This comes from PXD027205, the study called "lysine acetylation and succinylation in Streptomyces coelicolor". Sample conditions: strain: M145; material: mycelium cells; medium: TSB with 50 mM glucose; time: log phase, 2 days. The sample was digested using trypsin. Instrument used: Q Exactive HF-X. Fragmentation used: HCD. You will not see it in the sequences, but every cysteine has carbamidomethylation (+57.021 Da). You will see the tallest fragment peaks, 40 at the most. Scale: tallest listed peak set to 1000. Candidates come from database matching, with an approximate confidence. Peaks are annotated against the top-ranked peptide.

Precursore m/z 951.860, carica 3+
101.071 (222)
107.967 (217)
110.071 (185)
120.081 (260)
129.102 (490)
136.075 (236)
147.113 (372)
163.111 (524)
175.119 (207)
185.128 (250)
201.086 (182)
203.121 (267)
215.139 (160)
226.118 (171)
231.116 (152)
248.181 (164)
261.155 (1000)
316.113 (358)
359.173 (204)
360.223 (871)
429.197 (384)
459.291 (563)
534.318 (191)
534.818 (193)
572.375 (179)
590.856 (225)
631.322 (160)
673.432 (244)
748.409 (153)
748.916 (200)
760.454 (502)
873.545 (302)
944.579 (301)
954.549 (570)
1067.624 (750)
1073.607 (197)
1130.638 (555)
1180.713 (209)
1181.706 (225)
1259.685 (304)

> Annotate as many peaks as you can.
y1	147.11
y2	261.16
y3	360.22
y4	459.29
y5	572.38
y6	673.43
y7	760.45
y8	873.55
y9	944.58
y10	1073.61
y11	1130.64
y12	1259.69
b2	231.12
b3	359.17
b6	631.32
b9	954.55
b10	1067.62
b10^2	534.32
b11	1180.71
b11^2	590.86
b14^2	748.41
y1-H2O	129.10
a2	203.12
internal IA	185.13
internal AE	201.09
internal TL	215.14
internal AED	316.11
internal IAED	429.20
imm(Q)	101.07
b10^2 M+1	534.82
b14^2 M+1	748.92

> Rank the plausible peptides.
VMQSGKPLLIIAEDVEGEALSTLVVNK, confident

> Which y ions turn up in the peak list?
y1, y2, y3, y4, y5, y6, y7, y8, y9, y10, y11 and y12.